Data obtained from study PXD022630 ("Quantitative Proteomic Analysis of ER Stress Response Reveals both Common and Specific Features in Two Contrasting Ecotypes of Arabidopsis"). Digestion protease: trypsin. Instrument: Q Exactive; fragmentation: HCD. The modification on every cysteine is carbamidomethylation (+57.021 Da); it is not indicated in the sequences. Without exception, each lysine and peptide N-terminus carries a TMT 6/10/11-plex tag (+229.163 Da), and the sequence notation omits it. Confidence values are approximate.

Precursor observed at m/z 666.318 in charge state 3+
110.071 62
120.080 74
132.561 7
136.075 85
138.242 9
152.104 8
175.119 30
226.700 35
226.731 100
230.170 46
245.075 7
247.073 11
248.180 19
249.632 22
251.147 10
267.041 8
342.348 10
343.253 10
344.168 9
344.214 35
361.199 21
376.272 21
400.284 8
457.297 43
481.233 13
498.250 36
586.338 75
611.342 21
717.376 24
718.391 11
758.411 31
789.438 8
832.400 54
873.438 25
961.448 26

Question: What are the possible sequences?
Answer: NIEMDEYDFLHWR, 99%

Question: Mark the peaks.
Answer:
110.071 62 imm H
120.080 74 imm F
132.561 7 unassigned
136.075 85 imm Y
138.242 9 unassigned
152.104 8 unassigned
175.119 30 y1
226.700 35 unassigned
226.731 100 unassigned
230.170 46 whole tag
245.075 7 internal DE
247.073 11 internal MD
248.180 19 unassigned
249.632 22 y3++
251.147 10 internal LH
267.041 8 unassigned
342.348 10 unassigned
343.253 10 unassigned
344.168 9 y2-NH3
344.214 35 b1
361.199 21 y2
376.272 21 unassigned
400.284 8 unassigned
457.297 43 b2
481.233 13 y3-NH3
498.250 36 unassigned
586.338 75 b3
611.342 21 y4
717.376 24 b4
718.391 11 b4 M+1
758.411 31 y5
789.438 8 unassigned
832.400 54 b5
873.438 25 y6
961.448 26 b6

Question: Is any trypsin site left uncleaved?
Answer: No site was missed.